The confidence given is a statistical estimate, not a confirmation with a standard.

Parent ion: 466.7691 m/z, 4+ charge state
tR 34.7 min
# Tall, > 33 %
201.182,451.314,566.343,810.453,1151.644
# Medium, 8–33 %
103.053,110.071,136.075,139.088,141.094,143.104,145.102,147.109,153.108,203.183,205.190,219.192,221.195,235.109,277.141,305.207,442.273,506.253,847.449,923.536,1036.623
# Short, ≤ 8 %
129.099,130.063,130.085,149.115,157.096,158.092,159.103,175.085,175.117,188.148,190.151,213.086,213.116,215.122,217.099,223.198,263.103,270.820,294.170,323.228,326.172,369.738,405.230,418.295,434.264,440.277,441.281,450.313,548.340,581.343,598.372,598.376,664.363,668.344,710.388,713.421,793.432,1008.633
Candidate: (itraq8)-HRPDLIDFDK(itraq8) - 99%
Modified residues: an iTRAQ 8-plex tag on the N-terminus and an iTRAQ 8-plex tag on K10; Error: +0.5 ppm; Intensity explained: 49%; Backbone bonds with an ion: 8 of 9; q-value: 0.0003; Observed mass: 1863.047 Da; Residues the ladder does not order: P3-D4
Labelled peaks: immonium H (110.071) | int PD (213.086) | int DF-28 (235.109) | int DF (263.103) | b4^3 (270.820) | int PDL (326.172) | b1 (442.273) | y1 (451.314) | y2-18 (548.340) | y2 (566.343) | b2-17 (581.343) | b2 (598.372) | y3 (713.421) | b4-17 (793.432) | b4 (810.453) | b5 (923.536) | b6 (1036.623) | b7 (1151.644)

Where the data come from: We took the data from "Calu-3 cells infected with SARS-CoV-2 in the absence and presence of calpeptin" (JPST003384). Source organism: Homo sapiens. Sample details: strain: Calu-3; material: cells. Digestion protease: trypsin. Acquisition was done on TripleTOF 5600.